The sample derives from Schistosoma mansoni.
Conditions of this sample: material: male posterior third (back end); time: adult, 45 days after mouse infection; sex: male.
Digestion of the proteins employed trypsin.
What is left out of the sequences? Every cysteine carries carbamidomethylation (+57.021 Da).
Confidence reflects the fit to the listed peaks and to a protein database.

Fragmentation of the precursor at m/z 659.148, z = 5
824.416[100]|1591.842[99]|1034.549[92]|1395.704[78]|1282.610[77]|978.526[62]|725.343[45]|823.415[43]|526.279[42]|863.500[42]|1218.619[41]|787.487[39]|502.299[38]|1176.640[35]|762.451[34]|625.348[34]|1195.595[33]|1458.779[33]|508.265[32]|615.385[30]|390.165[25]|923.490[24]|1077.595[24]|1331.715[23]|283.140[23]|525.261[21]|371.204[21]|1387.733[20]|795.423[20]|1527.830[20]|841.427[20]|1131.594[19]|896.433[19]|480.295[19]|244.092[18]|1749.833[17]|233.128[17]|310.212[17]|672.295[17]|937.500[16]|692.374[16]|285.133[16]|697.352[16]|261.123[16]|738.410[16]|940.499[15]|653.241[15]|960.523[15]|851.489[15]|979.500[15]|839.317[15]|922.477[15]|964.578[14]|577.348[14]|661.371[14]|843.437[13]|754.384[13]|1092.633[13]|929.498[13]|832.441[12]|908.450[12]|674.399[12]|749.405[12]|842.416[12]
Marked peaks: 371.20 = y3 | 508.27 = y4 | 749.41 = y6 | 896.43 = y7 | 1195.60 = y10 | 1282.61 = y11 | 1395.70 = y12 | 1591.84 = y14 | 480.30 = b4 | 577.35 = b5 | 674.40 = b6 | 787.49 = b7 | 1176.64 = b10 | 1387.73 = b12 | 1458.78 = b13 | 1077.60 = b20(2+) | 832.44 = y7-64 | 1131.59 = y10-64 | 1218.62 = y11-64 | 1331.72 = y12-64 | 1527.83 = y14-64 | 940.50 = b17-17(2+) | 283.14 = internal PNA | 310.21 = internal PVI | 390.17 = internal PYE | 697.35 = internal PPLPYE
Candidates, best first:
- KHTLPPLPYEPNALEPVISGEIM[+15.9949]QLHHSK	99%
Modifications: oxidation on M23 | Theoretical neutral mass: 3290.7122 Da | Bond coverage: 16 of 28 | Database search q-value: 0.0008 | Source protein: Superoxide dismutase (G4VSQ5) | Peptide ends: one end was not made by the enzyme